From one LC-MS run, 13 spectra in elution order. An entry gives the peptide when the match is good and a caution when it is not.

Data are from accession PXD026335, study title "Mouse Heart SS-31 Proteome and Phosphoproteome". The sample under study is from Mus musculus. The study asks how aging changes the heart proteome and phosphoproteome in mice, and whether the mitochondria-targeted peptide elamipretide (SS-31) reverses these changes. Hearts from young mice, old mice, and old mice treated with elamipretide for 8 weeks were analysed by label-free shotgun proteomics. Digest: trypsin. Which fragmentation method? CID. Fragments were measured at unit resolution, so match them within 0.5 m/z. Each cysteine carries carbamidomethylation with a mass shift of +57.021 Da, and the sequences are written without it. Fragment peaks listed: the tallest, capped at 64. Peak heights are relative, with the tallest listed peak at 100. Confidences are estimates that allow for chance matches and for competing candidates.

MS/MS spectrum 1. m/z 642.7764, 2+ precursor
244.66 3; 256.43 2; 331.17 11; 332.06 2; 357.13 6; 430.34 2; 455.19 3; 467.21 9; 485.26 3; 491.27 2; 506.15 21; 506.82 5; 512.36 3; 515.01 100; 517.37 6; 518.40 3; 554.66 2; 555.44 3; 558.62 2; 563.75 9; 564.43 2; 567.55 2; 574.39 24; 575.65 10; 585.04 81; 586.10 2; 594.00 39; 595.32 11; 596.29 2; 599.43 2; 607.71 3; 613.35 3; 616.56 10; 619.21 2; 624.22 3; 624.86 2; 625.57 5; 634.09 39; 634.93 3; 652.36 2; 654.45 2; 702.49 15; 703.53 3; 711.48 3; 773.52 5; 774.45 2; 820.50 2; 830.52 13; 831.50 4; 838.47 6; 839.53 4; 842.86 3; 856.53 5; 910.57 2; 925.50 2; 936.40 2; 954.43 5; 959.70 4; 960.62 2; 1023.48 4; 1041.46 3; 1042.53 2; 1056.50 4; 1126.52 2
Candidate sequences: {"ASS[+79.9663]EGAQGSVSPK": "fairly confident"}
Marked peaks:
y(3): 331.17
b(4)-H3PO4: 357.13
y(4): 430.34
b(4): 455.19
b(6)-H3PO4: 485.26
y(11)-H3PO4 2+: 515.01
y(5): 517.37
y(5) iso1: 518.40
y(11) 2+: 563.75
y(6): 574.39
precursor-H3PO4 2+: 594.00
b(7)-H3PO4: 613.35
precursor-H2O 2+: 634.09
y(7): 702.49
y(7) iso1: 703.53
y(8): 773.52
y(8) iso1: 774.45
y(9): 830.52
y(9) iso1: 831.50
b(10)-H3PO4: 856.53
b(10)-H2O: 936.40
b(10): 954.43
b(11)-H2O: 1023.48
b(11): 1041.46
b(11) iso1: 1042.53

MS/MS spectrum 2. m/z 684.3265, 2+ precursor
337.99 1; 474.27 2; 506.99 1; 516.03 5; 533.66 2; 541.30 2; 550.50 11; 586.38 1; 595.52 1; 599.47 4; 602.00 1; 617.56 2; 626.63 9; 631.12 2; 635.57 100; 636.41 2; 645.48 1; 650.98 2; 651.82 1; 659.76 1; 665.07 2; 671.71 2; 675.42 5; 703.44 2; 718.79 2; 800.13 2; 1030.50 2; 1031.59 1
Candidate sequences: {"AVS[+79.9663]PTETKPTEK": "fairly confident"}
Marked peaks:
y(4): 474.27
y(9) 2+: 516.03
y(10)-H3PO4 2+: 550.50
y(10) 2+: 599.47
precursor-H3PO4 2+: 635.57
precursor-H2O 2+: 675.42
y(9): 1030.50
y(9) iso1: 1031.59

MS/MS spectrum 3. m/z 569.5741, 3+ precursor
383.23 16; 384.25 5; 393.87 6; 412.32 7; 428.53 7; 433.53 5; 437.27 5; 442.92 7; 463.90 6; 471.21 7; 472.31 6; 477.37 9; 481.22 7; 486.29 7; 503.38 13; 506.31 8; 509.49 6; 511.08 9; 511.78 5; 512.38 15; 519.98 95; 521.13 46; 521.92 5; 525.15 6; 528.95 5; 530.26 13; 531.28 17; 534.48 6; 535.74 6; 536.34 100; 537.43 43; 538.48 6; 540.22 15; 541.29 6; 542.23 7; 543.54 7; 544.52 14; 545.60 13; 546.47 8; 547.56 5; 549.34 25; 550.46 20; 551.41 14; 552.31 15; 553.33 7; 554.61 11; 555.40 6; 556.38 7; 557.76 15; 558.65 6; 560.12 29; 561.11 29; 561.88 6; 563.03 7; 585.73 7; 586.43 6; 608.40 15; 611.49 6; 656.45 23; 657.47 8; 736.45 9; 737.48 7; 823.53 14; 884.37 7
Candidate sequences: {"ARS[+79.9663]SECLSQASESSK": "tentative", "ARSS[+79.9663]ECLSQASESSK": "tentative"}
Marked peaks for the leading candidate:
b(7)-H3PO4 2+: 393.87
y(8) 2+: 412.32
b(8)-H3PO4 2+: 437.27
b(8)-H2O 2+: 477.37
y(6): 608.40
y(7): 736.45
y(8): 823.53
b(7): 884.37

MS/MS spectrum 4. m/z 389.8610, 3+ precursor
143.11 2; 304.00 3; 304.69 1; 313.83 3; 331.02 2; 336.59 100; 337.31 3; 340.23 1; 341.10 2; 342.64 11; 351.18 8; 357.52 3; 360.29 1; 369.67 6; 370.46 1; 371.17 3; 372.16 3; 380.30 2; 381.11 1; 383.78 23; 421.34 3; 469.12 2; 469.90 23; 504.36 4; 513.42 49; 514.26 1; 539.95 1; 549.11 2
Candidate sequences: {"AASPFRS[+79.9663]PVR": "fairly confident", "AAS[+79.9663]PFRSPVR": "doubtful"}
Marked peaks for the leading candidate:
b(2): 143.11
y(8)-H2O 3+: 336.59
y(8) 3+: 342.64
y(3): 371.17
precursor-H2O 3+: 383.78
y(7) 2+: 469.90
y(8)-H2O 2+: 504.36
y(8) 2+: 513.42
y(9) 2+: 549.11

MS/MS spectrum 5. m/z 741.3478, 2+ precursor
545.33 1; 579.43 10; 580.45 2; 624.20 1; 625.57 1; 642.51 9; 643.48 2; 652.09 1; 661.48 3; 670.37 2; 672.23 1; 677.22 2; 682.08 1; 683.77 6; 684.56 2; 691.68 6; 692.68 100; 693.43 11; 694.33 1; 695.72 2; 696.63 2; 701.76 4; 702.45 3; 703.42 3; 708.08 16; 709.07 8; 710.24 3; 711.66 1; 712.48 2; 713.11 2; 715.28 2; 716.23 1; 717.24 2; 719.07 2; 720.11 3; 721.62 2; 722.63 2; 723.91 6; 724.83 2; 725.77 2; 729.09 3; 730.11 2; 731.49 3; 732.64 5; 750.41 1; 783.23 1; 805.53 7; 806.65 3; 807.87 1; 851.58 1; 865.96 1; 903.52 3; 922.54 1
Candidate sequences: {"[-17.0265]-QERLS[+79.9663]PEPVAHR": "doubtful"}
Marked peaks:
y(5) or b(5)-H3PO4: 579.43
precursor-H3PO4 2+: 692.68
b(7): 903.52

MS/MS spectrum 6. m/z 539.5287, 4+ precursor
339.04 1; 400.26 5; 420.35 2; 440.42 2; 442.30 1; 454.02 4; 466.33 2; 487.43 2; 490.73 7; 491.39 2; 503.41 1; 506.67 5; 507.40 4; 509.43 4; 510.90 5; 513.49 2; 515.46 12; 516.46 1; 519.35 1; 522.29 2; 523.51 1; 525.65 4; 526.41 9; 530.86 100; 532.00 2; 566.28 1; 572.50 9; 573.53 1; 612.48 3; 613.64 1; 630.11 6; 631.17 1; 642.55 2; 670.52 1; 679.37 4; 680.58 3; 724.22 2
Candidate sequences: {"KPLSVSPSTDGLRSPS[+79.9663]PPPR": "tentative", "KPLSVSPSTDGLRS[+79.9663]PSPPPR": "tentative"}
Marked peaks for the leading candidate:
b(10) 2+: 506.67
b(11)-H2O 2+: 526.41
y(10) 2+: 572.50
b(6): 612.48
b(6) iso1: 613.64
y(11) 2+: 630.11

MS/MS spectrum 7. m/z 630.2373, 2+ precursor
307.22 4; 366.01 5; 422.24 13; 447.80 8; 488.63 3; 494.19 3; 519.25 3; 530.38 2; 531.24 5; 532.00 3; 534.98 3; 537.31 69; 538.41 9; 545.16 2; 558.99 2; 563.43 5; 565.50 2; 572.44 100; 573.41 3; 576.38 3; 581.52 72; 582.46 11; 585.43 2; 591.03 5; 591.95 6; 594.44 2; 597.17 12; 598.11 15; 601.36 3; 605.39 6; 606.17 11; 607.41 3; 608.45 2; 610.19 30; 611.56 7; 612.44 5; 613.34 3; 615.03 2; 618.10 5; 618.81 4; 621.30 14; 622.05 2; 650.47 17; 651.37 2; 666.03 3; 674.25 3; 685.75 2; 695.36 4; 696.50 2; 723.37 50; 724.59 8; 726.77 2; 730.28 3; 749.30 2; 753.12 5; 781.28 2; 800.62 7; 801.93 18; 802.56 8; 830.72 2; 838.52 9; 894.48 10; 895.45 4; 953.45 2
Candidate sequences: {"[-17.0265]-QSS[+79.9663]PFLDDCK": "fairly confident", "[-17.0265]-QS[+79.9663]SPFLDDCK": "doubtful"}
Marked peaks for the leading candidate:
y(2): 307.22
y(3): 422.24
y(7) 2+: 447.80
y(4)-H2O: 519.25
y(4): 537.31
y(4) iso1: 538.41
precursor-H3PO4 2+: 581.52
b(5): 610.19
precursor-H2O 2+: 621.30
y(5): 650.47
y(5) iso1: 651.37
a(6): 695.36
b(6): 723.37
b(7): 838.52
y(7): 894.48
y(7) iso1: 895.45
b(8): 953.45

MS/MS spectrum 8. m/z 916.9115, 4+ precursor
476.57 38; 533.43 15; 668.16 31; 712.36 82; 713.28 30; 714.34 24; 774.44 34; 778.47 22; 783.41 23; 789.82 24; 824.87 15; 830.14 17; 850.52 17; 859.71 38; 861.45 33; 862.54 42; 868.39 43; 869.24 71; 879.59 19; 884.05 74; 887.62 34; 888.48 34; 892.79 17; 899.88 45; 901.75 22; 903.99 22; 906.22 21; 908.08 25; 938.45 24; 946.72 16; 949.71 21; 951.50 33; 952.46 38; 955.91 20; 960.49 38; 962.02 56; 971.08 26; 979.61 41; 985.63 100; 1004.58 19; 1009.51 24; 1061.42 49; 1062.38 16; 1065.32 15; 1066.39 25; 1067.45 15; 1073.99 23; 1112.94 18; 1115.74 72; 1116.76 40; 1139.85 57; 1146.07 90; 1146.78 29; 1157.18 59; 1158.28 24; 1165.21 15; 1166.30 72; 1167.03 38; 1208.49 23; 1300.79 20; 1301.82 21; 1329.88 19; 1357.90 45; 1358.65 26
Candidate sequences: {"KLQLGTSQEGQGQTGS[+79.9663]HGELLTPTAGGPAAGCCCR": "doubtful", "KLQLGTSQEGQGQT[+79.9663]GSHGELLTPTAGGPAAGCCCR": "doubtful", "KLQLGTSQEGQGQTGSHGELLT[+79.9663]PTAGGPAAGCCCR": "doubtful", "KLQLGTS[+79.9663]QEGQGQTGSHGELLTPTAGGPAAGCCCR": "doubtful"}
Marked peaks for the leading candidate:
y(10) 2+: 533.43
y(5): 712.36
y(5) iso1: 713.28
y(6): 783.41
precursor-H3PO4 4+: 892.79
y(8): 951.50
b(9): 985.63
y(10): 1065.32
b(21) 2+: 1115.74
b(22) 2+: 1166.30
b(25) 2+: 1300.79
b(27) 2+: 1357.90

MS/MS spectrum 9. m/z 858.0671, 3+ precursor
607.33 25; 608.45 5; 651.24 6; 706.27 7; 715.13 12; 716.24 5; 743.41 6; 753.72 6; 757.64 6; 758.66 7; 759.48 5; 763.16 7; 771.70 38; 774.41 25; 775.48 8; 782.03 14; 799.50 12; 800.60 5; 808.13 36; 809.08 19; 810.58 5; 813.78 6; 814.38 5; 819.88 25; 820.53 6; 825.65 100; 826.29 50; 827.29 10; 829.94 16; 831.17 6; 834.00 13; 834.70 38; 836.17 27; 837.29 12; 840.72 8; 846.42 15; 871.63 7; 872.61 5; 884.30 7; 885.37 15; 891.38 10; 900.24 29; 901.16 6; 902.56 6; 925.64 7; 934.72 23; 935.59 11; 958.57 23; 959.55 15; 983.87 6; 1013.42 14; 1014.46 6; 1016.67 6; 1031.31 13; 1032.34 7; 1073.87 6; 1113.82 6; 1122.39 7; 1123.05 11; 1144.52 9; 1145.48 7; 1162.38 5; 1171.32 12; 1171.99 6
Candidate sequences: {"TARPFGIQSPGTSQIEQS[+79.9663]PMM[+15.9949]GR": "tentative", "TARPFGIQSPGTSQIEQS[+79.9663]PM[+15.9949]MGR": "tentative"}
Marked peaks for the leading candidate:
y(5): 607.33
y(5) iso1: 608.45
b(14) 2+: 715.13
b(7): 743.41
b(15) 2+: 771.70
y(6): 774.41
y(6) iso1: 775.48
y(14) 2+: 808.13
precursor-H3PO4 3+: 825.65
b(16) 2+: 836.17
b(8): 871.63
y(7)-NH3: 885.37
b(17) 2+: 900.24
b(18)-H3PO4 2+: 934.72
b(9): 958.57
b(9) iso1: 959.55
y(8)-H2O: 1013.42
y(8): 1031.31
y(8) iso1: 1032.34
y(9): 1144.52
y(9) iso1: 1145.48
b(21) 2+: 1171.32

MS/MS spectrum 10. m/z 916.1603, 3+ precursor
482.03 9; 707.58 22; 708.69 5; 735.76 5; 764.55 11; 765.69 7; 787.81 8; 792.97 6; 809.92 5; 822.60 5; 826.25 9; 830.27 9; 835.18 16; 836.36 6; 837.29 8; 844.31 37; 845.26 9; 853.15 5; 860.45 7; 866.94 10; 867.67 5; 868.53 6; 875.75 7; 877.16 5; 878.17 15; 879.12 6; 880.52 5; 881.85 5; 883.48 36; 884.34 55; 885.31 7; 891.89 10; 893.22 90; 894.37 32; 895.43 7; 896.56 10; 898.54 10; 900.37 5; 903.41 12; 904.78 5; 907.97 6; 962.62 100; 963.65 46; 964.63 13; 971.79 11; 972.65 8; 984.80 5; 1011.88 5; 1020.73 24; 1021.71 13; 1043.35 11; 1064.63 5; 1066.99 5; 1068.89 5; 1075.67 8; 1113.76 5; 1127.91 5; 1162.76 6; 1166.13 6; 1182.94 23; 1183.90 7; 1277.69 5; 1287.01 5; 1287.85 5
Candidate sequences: {"SKS[+79.9663]PPKVPIVIQDDSLPTGPPPQIR": "leaning", "S[+79.9663]KSPPKVPIVIQDDSLPTGPPPQIR": "doubtful"}
Marked peaks for the leading candidate:
y(9) 2+: 482.03
y(6): 707.58
y(6) iso1: 708.69
b(13) 2+: 735.76
y(7): 764.55
y(7) iso1: 765.69
b(14) 2+: 792.97
b(16)-H3PO4 2+: 844.31
y(16) 2+: 866.94
b(16) 2+: 893.22
y(9): 962.62
y(9) iso1: 963.65
b(19)-H3PO4 2+: 971.79
b(19) 2+: 1020.73
b(21)-H3PO4 2+: 1068.89
y(10): 1075.67
b(10): 1113.76
y(11): 1162.76
y(22) 2+: 1182.94
b(24) 2+: 1287.01

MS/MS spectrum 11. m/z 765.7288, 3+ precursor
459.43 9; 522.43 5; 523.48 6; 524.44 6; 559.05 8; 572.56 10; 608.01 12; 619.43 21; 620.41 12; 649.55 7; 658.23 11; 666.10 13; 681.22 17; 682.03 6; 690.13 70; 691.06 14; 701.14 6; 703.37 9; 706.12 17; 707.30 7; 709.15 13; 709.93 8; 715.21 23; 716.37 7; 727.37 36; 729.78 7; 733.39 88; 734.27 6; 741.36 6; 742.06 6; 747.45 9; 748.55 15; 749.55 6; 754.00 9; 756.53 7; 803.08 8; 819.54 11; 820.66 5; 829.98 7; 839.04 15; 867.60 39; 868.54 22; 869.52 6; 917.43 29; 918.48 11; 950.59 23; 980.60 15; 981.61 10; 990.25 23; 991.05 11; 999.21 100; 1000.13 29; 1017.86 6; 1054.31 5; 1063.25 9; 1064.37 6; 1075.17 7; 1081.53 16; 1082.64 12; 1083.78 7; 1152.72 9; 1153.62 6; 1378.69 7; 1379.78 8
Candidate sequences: {"VAKPKS[+79.9663]PEPEATLTFPFLDK": "confident"}
Marked peaks:
y(4): 522.43
b(10)-H3PO4 2+: 523.48
b(11)-H3PO4 2+: 559.05
b(10) 2+: 572.56
b(11) 2+: 608.01
y(5): 619.43
b(12) 2+: 658.23
b(13)-H3PO4 2+: 666.10
y(12) 2+: 690.13
b(13)-H2O 2+: 706.12
y(18) 3+: 709.15
b(13) 2+: 715.21
precursor-H3PO4 3+: 733.39
b(14)-H2O 2+: 756.53
y(14) 2+: 803.08
b(8)-H3PO4: 819.54
b(8)-H3PO4 iso1: 820.66
b(15)-H2O 2+: 829.98
b(15) 2+: 839.04
y(7): 867.60
y(7) iso1: 868.54
b(8): 917.43
b(8) iso1: 918.48
y(16) 2+: 950.59
y(8): 980.60
y(8) iso1: 981.61
y(17)-H2O 2+: 990.25
y(17) 2+: 999.21
b(18) 2+: 1017.86
y(18) 2+: 1063.25
b(19) 2+: 1075.17
y(9): 1081.53
y(9) iso1: 1082.64
y(10): 1152.72
y(10) iso1: 1153.62
y(12): 1378.69

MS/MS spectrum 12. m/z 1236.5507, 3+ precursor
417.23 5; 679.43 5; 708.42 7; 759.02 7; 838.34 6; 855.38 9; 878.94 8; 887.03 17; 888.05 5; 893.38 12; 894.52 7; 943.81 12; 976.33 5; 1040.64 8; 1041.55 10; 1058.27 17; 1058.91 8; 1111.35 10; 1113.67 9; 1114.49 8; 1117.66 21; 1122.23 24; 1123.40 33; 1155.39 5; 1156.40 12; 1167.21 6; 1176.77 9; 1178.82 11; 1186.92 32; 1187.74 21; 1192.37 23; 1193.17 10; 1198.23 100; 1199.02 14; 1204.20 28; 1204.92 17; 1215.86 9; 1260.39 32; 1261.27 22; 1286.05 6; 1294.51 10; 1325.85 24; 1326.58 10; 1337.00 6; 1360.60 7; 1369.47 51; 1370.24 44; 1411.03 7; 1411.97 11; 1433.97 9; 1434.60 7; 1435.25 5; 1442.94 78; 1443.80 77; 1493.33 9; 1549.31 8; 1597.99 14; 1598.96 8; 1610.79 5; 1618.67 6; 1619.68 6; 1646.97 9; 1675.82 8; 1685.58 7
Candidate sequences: {"IEGGSS[+79.9663]NVFSMFEQTQIQEFKEAFTIM[+15.9949]DQNR": "tentative", "IEGGS[+79.9663]SNVFSMFEQTQIQEFKEAFTIM[+15.9949]DQNR": "tentative"}
Marked peaks for the leading candidate:
y(3): 417.23
y(5): 679.43
y(14) 2+: 887.03
y(7): 893.38
y(7) iso1: 894.52
y(15) 2+: 943.81
y(17) 2+ or b(10): 1058.27
y(9): 1111.35
y(18) 2+: 1122.23
y(29)-H3PO4 3+: 1123.40
y(19) 2+: 1186.92
precursor-H3PO4 3+: 1204.20
y(20) 2+: 1260.39
b(23)-H3PO4 2+: 1286.05
y(21) 2+ or b(23)-H2O 2+: 1325.85
y(22) 2+: 1369.47
y(23) 2+: 1442.94
y(25) 2+: 1549.31

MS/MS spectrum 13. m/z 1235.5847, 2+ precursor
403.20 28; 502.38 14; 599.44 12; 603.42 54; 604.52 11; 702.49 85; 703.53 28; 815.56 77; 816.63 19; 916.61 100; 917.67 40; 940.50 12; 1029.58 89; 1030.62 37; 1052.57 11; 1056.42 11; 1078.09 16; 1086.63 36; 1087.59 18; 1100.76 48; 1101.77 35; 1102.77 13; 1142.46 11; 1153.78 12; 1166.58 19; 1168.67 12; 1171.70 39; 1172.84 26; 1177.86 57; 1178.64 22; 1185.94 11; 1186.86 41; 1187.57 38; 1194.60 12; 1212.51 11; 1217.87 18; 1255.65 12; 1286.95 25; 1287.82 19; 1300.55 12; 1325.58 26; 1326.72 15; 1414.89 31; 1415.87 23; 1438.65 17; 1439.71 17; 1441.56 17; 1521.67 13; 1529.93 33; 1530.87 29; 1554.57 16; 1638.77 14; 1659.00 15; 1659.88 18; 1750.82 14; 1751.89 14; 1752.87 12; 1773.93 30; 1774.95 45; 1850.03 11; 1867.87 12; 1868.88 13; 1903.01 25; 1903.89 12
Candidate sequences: {"LSS[+79.9663]VTEDEDQDAALTIVTVLDR": "tentative", "LS[+79.9663]SVTEDEDQDAALTIVTVLDR": "tentative"}
Marked peaks for the leading candidate:
y(3): 403.20
y(4): 502.38
b(6)-H3PO4: 599.44
y(5): 603.42
y(5) iso1: 604.52
y(6): 702.49
y(6) iso1: 703.53
y(7): 815.56
y(7) iso1: 816.63
y(8): 916.61
y(8) iso1: 917.67
y(9): 1029.58
y(9) iso1: 1030.62
b(9): 1056.42
y(20)-H3PO4 2+ or b(10)-H3PO4: 1086.63
y(10): 1100.76
y(10) iso1: 1101.77
y(11)-H2O: 1153.78
b(10)-H2O: 1166.58
y(11): 1171.70
y(11) iso1: 1172.84
precursor-H3PO4 2+: 1186.86
y(13): 1414.89
y(13) iso1: 1415.87
b(13): 1441.56
y(14): 1529.93
y(14) iso1: 1530.87
b(14): 1554.57
b(15)-NH3: 1638.77
y(15): 1659.00
y(15) iso1: 1659.88
b(16)-H2O: 1750.82
b(16)-H2O iso1: 1751.89
y(16): 1773.93
b(17): 1867.87
b(17) iso1: 1868.88
y(17): 1903.01
y(17) iso1: 1903.89